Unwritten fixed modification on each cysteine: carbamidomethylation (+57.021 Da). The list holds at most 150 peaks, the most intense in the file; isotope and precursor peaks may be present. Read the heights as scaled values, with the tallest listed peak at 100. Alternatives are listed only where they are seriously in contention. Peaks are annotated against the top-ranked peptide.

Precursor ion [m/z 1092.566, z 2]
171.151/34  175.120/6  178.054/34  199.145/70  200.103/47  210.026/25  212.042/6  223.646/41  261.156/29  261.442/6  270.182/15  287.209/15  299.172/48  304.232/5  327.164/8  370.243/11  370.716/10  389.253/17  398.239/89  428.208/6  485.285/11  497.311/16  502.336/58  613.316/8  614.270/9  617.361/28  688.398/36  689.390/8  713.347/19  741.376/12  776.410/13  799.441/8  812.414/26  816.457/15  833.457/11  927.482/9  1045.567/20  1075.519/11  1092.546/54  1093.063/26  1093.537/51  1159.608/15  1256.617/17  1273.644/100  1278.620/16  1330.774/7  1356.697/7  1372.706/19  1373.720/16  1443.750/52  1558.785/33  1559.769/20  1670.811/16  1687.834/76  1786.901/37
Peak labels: 261.156 = y2 +NK, 389.253 = y3 +K, 502.336 = y4 +L, 617.361 = y5 +D, 688.398 = y6 +A, 816.457 = y7 +Q, 1045.567 = y9 +TQ, 1159.608 = y10 +N, 1273.644 = y11 +N, 1372.706 = y12 +V, 1443.750 = y13 +A, 1558.785 = y14 +D, 1687.834 = y15 +E, 1786.901 = y16 +V, 199.145 = b2 +VV, 270.182 = b3 +A, 398.239 = b4 +Q, 497.311 = b5 +V, 741.376 = b7 +ED, 812.414 = b8 +A, 799.441 = y7-17, 927.482 = y8-17, 1256.617 = y11-17, 1670.811 = y15-17, 171.151 = a2, 370.243 = a4, 200.103 = int(AQ), 299.172 = int(VAQ), 1373.720 = y12 M+1
Best candidate: VVAQVEDAVNNTQQADLKNK 0.99
Elemental formula: C91H154N28O34
Calculated mass: 2183.1182 Da
Cleavages seen: 16 of 19
Protein: Eukaryotic translation initiation factor 3 subunit C (NIP1, P32497)
Position in protein: 170-189
Taxon: Saccharomyces cerevisiae
Precursor neutral mass: 2183.117 Da
Residues the ladder does not order: T12-Q13, N19-K20

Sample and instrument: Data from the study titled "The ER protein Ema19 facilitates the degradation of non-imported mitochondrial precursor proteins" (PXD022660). Organisms in this study: Chlamydomonas reinhardtii and Saccharomyces cerevisiae. The sample: material: cell lysate; medium: full medium with 2% glucose; extract: GFP-Trap co-immunoprecipitation, on-bead tryptic digest. The digest was prepared with trypsin. MS instrument: Q Exactive HF. Note that fragments of known charge are reported as if singly charged.